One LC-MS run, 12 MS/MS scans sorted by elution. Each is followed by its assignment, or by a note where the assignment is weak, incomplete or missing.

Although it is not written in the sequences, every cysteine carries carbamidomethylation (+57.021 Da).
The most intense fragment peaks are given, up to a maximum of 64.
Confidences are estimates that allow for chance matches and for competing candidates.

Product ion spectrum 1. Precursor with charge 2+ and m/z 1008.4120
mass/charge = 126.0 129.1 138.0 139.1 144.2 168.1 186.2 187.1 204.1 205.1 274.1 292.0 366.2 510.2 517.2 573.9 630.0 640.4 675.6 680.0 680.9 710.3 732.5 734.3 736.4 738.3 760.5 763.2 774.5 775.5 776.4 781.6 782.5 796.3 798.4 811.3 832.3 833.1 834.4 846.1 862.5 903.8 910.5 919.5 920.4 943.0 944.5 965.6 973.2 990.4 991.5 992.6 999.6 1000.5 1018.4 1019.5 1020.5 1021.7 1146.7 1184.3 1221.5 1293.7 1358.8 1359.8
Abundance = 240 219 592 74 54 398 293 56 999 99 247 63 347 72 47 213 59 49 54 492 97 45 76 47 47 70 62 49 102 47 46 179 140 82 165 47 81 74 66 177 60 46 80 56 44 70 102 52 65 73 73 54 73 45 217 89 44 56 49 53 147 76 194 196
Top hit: YKDGDQCETSPCQNQGK picked at isotope +1, probability 0.25 or YKDGDQCETSPCQNQ[Deamidated]GK, probability 0.10 or YKDGDQCETSPCQ[Deamidated]NQGK, probability 0.05
Fragment matches (first sequence):
* 129.1 = y1-H2O
* 186.2 = y2-H2O
* 204.1 = y2
* 274.1 = b2-H2O
* 292.0 = b2
* 510.2 = y9++
* 734.3 = y6
* 862.5 = y15++
* 1184.3 = b10

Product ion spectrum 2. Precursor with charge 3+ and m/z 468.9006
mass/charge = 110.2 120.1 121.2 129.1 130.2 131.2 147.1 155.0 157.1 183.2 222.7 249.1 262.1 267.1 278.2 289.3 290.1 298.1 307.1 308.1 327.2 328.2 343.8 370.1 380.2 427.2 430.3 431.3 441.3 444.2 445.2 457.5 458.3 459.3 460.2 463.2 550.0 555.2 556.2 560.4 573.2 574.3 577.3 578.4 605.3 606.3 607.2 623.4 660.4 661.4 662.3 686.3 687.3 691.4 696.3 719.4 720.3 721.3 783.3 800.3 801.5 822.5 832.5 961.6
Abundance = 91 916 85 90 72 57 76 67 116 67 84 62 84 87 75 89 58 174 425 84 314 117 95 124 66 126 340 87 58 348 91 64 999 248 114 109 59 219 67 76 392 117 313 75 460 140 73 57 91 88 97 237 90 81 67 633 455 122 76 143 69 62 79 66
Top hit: RLGMFNIQ[Deamidated]HCK, probability 0.99
Intensity explained: 66%
Backbone bonds with an ion: 8 of 10
Order taken from the database: R1-G3
Fragment matches:
* 120.1 = immonium F
* 129.1 = a1 or y1-H2O
* 147.1 = y1
* 222.7 = y3++
* 307.1 = y2
* 327.2 = b3
* 343.8 = y5++
* 427.2 = y3-NH3
* 430.3 = a4
* 444.2 = y3
* 445.2 = y3 13C
* 458.3 = b4
* 459.3 = b4 13C
* 463.2 = precursor-H2O+++
* 550.0 = b9++
* 555.2 = y4-H2O
* 573.2 = y4
* 574.3 = y4 13C
* 605.3 = b5
* 606.3 = b5 13C
* 686.3 = y5
* 687.3 = y5 13C
* 719.4 = b6
* 783.3 = y6-NH3
* 800.3 = y6
* 801.5 = y6 13C
* 832.5 = b7
* 961.6 = b8

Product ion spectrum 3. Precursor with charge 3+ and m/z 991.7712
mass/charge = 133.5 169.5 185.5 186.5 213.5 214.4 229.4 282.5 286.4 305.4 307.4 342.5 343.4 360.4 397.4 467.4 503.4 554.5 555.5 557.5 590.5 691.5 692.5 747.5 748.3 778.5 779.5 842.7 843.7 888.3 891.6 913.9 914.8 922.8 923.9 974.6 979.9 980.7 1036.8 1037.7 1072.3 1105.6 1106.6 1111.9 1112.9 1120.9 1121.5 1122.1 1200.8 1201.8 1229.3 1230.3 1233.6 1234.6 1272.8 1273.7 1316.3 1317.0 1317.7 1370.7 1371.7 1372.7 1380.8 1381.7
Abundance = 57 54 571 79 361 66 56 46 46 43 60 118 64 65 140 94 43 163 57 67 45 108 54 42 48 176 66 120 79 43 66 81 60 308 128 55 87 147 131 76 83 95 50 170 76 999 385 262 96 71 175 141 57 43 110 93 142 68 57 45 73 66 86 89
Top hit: LVESSGCPALDCPESHQITLSHSCCK picked at isotope +1, probability 0.70 or LVESSGCPALDCPESHQ[Deamidated]ITLSHSCCK, probability 0.15
The 1 Da shift has two readings: isotope or deamidation.
Fragment matches (first sequence):
* 185.5 = a2
* 213.5 = b2
* 307.4 = y2
* 342.5 = b3
* 467.4 = y3
* 554.5 = y4
* 691.5 = y5
* 692.5 = y5 13C
* 778.5 = y6
* 779.5 = y6 13C
* 842.7 = y14++
* 891.6 = y7
* 922.8 = y15++
* 974.6 = y8-H2O
* 979.9 = y16++
* 1036.8 = y17++
* 1072.3 = y18++
* 1105.6 = y9
* 1106.6 = y9 13C
* 1111.9 = y19-H2O++
* 1120.9 = y19++
* 1200.8 = y20++
* 1229.3 = y21++
* 1272.8 = y22++
* 1316.3 = y23++
* 1380.8 = y24++

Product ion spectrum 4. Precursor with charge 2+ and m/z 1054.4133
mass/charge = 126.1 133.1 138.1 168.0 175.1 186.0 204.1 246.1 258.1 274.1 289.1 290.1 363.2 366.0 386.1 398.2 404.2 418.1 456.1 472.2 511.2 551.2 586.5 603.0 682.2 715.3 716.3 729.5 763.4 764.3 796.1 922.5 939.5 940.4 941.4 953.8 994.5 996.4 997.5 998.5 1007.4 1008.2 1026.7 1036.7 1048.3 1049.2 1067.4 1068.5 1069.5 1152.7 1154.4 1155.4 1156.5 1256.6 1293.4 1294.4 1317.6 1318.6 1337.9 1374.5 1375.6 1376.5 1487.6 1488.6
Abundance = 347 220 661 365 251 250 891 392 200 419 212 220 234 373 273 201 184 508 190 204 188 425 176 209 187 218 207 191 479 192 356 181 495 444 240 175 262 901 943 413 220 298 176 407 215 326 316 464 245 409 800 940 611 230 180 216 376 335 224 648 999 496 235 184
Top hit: EDSCQ[Deamidated]LGYSAGPCMGMTSR, probability 0.40
Fragment matches:
* 175.1 = y1
* 363.2 = y3
* 551.2 = y5
* 603.0 = b5-H2O
* 682.2 = y6
* 939.5 = y8
* 996.4 = y9
* 1067.4 = y10
* 1154.4 = y11
* 1317.6 = y12
* 1318.6 = y12 13C
* 1374.5 = y13
* 1487.6 = y14
* 1488.6 = y14 13C

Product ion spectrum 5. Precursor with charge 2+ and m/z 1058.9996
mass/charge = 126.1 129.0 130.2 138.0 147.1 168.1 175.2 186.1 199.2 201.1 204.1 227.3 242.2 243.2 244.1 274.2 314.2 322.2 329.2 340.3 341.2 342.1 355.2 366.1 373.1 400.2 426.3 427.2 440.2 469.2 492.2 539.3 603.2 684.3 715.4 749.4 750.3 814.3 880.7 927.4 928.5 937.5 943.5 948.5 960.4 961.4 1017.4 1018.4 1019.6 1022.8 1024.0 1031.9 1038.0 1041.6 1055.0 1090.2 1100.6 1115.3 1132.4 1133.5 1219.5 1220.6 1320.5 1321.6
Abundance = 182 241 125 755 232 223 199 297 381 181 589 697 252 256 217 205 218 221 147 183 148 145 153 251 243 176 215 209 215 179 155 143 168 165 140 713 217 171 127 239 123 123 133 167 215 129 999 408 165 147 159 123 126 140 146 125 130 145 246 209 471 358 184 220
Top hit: LLIQ[Deamidated]AEQTSDGPNPCDMVK, probability 0.45 or LLIQAEQ[Deamidated]TSDGPNPCDMVK, probability 0.30 or LLIQAEQTSDGPN[Deamidated]PCDMVK, probability 0.15
The doubt is over which residue is modified.
Fragment matches (first sequence):
* 147.1 = y1
* 199.2 = a2
* 227.3 = b2
* 322.2 = b3-H2O
* 340.3 = b3
* 469.2 = b4
* 492.2 = y4
* 749.4 = y6
* 750.3 = y6 13C
* 960.4 = y8
* 961.4 = y8 13C
* 1017.4 = y9
* 1018.4 = y9 13C
* 1100.6 = b10
* 1132.4 = y10
* 1133.5 = y10 13C
* 1219.5 = y11
* 1220.6 = y11 13C
* 1320.5 = y12

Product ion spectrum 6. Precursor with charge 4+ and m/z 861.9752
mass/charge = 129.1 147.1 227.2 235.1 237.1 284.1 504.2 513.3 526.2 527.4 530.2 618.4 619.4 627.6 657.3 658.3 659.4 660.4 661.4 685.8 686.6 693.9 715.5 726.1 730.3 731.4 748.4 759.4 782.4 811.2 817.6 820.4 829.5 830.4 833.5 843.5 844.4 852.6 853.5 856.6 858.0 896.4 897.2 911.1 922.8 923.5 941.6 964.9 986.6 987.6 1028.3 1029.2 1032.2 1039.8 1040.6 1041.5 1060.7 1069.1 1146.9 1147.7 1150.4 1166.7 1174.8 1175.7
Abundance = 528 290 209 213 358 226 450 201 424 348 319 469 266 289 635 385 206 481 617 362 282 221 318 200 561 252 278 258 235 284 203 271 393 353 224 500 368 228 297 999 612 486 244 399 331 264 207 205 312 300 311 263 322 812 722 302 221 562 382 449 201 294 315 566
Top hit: KKTDELPQLVTLPHPNLHGPEILDVPSTVQ[Deamidated]K, probability 0.85
Intensity explained: 27%
Backbone bonds with an ion: 12 of 30
Order taken from the database: K1-D4, E5-L6, P7-V10, H14-N16, L17-E21, L23-D24, P26-Q30
Fragment matches:
* 129.1 = y1-H2O or b2++
* 147.1 = y1
* 237.1 = b4++
* 627.6 = b11++
* 660.4 = y6
* 661.4 = y18+++
* 693.9 = y19+++
* 715.5 = b6
* 759.4 = y7
* 782.4 = b21+++
* 817.6 = y15++
* 820.4 = b22+++
* 896.4 = b24+++
* 911.1 = y25+++
* 1039.8 = y19++
* 1146.9 = y21++

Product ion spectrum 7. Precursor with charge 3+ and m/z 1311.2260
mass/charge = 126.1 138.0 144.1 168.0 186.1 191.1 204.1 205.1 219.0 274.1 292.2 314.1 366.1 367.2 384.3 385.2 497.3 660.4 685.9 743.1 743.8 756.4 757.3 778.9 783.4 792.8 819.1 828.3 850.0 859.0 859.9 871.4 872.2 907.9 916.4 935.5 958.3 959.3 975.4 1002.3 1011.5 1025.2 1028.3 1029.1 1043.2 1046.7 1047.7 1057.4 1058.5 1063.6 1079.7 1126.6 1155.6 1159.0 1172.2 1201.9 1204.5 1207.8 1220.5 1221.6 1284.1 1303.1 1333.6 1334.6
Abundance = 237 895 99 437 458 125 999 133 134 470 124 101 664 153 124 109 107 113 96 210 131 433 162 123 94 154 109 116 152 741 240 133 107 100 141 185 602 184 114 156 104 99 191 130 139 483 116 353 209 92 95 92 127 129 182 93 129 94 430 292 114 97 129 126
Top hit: SMQ[Deamidated]PGSDQNHFCQPTDVAVDPGTGAIYVSDGYCNSR, probability 0.25 or SMQPGSDQNHFCQPTDVAVDPGTGAIYVSDGYCNSR picked at isotope +1, probability 0.15 or SMQPGSDQNHFCQ[Deamidated]PTDVAVDPGTGAIYVSDGYCNSR, probability 0.15 or SMQPGSDQ[Deamidated]NHFCQPTDVAVDPGTGAIYVSDGYCNSR, probability 0.15
Fragment matches (first sequence):
* 191.1 = a2
* 219.0 = b2
* 756.4 = y6
* 757.3 = y6 13C
* 859.0 = b15++ or y16++
* 871.4 = y7
* 916.4 = b16++ or y17++
* 958.3 = y8
* 959.3 = y8 13C
* 1057.4 = y9
* 1058.5 = y9 13C
* 1159.0 = y22++
* 1207.8 = y23++
* 1220.5 = y10
* 1221.6 = y10 13C
* 1333.6 = y11
* 1334.6 = y11 13C

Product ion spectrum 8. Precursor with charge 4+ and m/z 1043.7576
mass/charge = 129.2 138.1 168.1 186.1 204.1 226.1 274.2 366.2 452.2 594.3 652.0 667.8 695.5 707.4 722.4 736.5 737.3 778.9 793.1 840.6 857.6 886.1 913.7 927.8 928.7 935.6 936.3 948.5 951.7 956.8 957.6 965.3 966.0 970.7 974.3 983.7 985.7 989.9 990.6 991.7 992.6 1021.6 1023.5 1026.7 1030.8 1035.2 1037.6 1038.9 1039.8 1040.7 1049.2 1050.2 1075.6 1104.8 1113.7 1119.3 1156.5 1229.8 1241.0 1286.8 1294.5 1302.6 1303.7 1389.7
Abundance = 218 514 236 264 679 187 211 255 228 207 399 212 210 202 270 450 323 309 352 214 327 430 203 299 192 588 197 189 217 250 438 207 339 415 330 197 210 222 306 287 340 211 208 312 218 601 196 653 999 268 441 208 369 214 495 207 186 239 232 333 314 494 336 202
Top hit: NTVHDQEHIMEHLEGVINKPEAEMSPQELQLHYFK picked at isotope +1, probability 0.90
Intensity explained: 33%
Backbone bonds with an ion: 13 of 34
Order taken from the database: N1-H4, D5-E11, I17-N18, K19-M24, P26-E28, L29-Q30, H32-K35
Fragment matches:
* 129.2 = y1-H2O
* 452.2 = b4
* 594.3 = y4
* 652.0 = y10++
* 667.8 = b11++
* 695.5 = b6 or y11++
* 707.4 = y5
* 736.5 = b12++
* 793.1 = b13++
* 857.6 = b14++
* 886.1 = b15++
* 935.6 = b16++
* 948.5 = y7
* 1049.2 = b18++
* 1075.6 = b28+++
* 1229.8 = y21++
* 1241.0 = y31+++
* 1294.5 = y22++
* 1302.6 = y10
* 1303.7 = y10 13C
* 1389.7 = y11

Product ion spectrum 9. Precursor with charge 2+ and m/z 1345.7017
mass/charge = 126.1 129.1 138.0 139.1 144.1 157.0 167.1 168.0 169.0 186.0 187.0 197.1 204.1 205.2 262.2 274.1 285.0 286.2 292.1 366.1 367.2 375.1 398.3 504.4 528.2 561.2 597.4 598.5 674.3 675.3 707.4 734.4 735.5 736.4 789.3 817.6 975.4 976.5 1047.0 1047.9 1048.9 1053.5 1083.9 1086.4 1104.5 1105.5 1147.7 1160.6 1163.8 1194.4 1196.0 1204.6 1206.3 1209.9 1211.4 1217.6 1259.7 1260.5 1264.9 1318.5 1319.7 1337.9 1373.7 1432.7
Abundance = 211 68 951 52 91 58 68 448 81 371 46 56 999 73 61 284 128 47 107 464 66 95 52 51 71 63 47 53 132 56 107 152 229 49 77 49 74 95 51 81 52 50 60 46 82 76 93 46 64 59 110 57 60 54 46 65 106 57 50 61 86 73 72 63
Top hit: GVQIQ[Deamidated]AHPSQLVLTLEGEDLGELDK, probability 0.55 or GVQIQAHPSQ[Deamidated]LVLTLEGEDLGELDK, probability 0.35
The doubt is over which residue is modified.
Fragment matches (first sequence):
* 157.0 = b2
* 262.2 = y2
* 285.0 = b3
* 375.1 = y3
* 398.3 = b4
* 504.4 = y4
* 561.2 = y5
* 674.3 = y6
* 675.3 = y6 13C
* 707.4 = a7 or y13-H2O++
* 735.5 = b7
* 736.4 = b7 13C
* 789.3 = y7
* 975.4 = y9
* 1047.0 = y19++
* 1086.4 = y10-H2O
* 1104.5 = y10
* 1160.6 = b11
* 1217.6 = y11
* 1259.7 = b12
* 1260.5 = b12 13C
* 1318.5 = y12

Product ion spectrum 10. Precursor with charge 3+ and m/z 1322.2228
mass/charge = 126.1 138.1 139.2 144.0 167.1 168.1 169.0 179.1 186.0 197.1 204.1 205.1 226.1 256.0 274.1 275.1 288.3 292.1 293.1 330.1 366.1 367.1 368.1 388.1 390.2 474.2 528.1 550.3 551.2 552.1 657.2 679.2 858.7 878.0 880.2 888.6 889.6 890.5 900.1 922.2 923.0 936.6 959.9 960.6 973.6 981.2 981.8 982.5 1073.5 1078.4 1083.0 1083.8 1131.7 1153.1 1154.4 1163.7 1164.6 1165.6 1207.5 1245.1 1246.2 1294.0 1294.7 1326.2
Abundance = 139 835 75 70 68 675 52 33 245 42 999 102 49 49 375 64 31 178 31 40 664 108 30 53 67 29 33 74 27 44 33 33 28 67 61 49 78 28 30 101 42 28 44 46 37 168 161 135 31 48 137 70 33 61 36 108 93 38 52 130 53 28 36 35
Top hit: none found

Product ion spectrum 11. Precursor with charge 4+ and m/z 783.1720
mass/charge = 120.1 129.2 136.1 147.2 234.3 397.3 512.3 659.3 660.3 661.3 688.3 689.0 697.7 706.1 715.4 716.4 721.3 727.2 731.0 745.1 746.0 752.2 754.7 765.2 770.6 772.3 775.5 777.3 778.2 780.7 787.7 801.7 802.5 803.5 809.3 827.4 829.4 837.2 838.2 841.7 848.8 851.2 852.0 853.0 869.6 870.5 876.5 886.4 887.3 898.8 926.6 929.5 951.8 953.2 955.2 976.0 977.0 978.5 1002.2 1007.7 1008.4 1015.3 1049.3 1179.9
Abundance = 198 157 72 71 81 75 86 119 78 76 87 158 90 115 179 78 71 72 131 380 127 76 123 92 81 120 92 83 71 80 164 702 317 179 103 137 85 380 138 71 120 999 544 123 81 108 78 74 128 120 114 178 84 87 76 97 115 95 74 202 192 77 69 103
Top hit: TIVRFNRPFLMIIVPTDTQ[Deamidated]NIFFMSK, probability 0.70 or TIVRFNRPFLMIIVPTDTQN[Deamidated]IFFMSK, probability 0.30
The doubt is over which residue is modified.
Fragment matches (first sequence):
* 120.1 = immonium F
* 147.2 = y1
* 512.3 = y4
* 659.3 = y5
* 688.3 = b11++
* 715.4 = y12++
* 745.1 = b12++
* 765.2 = y13++
* 772.3 = y6
* 801.7 = b13++
* 851.2 = b14++
* 886.4 = y7
* 887.3 = b7
* 1007.7 = b17++
* 1015.3 = y8
* 1179.9 = b20++

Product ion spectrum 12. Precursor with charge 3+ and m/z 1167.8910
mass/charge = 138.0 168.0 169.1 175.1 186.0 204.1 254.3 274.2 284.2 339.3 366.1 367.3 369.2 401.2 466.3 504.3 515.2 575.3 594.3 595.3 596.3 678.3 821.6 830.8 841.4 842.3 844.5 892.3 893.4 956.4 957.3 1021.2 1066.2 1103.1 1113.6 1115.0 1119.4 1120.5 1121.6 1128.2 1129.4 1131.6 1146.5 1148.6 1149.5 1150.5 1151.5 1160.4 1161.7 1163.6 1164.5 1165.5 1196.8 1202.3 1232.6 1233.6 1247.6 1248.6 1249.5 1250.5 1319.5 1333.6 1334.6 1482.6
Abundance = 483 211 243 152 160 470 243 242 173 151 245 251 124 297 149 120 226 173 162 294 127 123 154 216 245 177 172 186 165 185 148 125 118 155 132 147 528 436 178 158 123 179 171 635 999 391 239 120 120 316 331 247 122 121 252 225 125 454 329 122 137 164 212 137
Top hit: ECVGFEAVQEVPVGLVQ[Deamidated]PASATLYDYYNPER, probability 0.30 or ECVGFEAVQ[Deamidated]EVPVGLVQPASATLYDYYNPER, probability 0.05
The doubt is over which residue is modified.
Fragment matches (first sequence):
* 175.1 = y1
* 401.2 = y3
* 515.2 = y4
* 575.3 = b5-H2O or b10++
* 678.3 = y5
* 841.4 = y6
* 892.3 = b8
* 956.4 = y7
* 1119.4 = y8
* 1120.5 = y8 13C
* 1149.5 = b10
* 1150.5 = b10 13C
* 1232.6 = y9
* 1233.6 = y9 13C
* 1248.6 = b11
* 1249.5 = b11 13C
* 1333.6 = y10

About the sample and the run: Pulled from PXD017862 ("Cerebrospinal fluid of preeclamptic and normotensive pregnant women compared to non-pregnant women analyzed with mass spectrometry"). The sample is from Homo sapiens. The proteins underwent trypsin digestion. Instrument used: Orbitrap Fusion Lumos. Fragmentation used: HCD. Fragments were measured at unit resolution, so match them within 0.5 m/z.